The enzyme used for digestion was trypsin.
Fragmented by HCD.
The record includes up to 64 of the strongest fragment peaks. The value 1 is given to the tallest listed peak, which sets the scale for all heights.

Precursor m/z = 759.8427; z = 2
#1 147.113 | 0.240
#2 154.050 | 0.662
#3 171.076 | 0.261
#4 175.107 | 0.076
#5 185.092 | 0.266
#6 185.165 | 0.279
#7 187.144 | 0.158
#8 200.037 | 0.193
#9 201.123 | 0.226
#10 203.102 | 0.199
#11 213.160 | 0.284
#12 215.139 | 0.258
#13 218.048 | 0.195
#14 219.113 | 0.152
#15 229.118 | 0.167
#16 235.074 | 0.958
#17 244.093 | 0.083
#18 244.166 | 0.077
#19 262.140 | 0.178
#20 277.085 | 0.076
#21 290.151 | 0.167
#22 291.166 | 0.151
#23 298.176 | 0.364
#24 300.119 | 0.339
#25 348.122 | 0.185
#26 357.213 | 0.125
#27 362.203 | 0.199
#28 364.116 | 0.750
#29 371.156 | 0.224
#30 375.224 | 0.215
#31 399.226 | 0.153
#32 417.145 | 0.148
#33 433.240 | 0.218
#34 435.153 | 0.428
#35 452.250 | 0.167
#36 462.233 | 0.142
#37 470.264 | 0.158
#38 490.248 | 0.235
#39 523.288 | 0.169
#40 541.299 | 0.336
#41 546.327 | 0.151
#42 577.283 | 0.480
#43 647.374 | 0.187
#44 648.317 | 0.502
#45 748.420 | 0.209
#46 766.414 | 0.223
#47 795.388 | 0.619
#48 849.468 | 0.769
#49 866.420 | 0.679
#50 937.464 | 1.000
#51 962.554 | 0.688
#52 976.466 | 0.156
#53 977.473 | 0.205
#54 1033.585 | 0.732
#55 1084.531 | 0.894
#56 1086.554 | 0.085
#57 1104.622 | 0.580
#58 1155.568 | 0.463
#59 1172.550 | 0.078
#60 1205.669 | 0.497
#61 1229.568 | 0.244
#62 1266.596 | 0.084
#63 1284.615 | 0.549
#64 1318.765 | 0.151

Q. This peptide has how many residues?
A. It has 14 residues.

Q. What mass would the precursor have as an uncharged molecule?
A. Computed: 1517.671 Da. Method: (m/z − 1.00728) × 2.

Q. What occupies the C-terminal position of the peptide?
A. K = lysine.

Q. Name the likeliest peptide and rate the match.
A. SM[+15.9949]EAFAAFASDLDK
ID confidence: 0.99
Alternatives: n/a

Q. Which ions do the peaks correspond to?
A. 147.113: y1, 171.076: b2-CH4SO, 201.123: int. DL-CO, 219.113: int. AF, 229.118: int. DL, 235.074: b2, 262.140: y2, 277.085: int. M[+15.9949]E, 290.151: int. AFA, 300.119: b3-CH4SO, 348.122: int. M[+15.9949]EA, 357.213: y3-H2O, 364.116: b3, 371.156: b4-CH4SO, 375.224: y3, 417.145: b4-H2O, 435.153: b4, 490.248: y4, 577.283: y5, 648.317: y6, 795.388: y7, 866.420: y8, 937.464: y9, 1084.531: y10, 1155.568: y11, 1266.596: y12-H2O, 1284.615: y12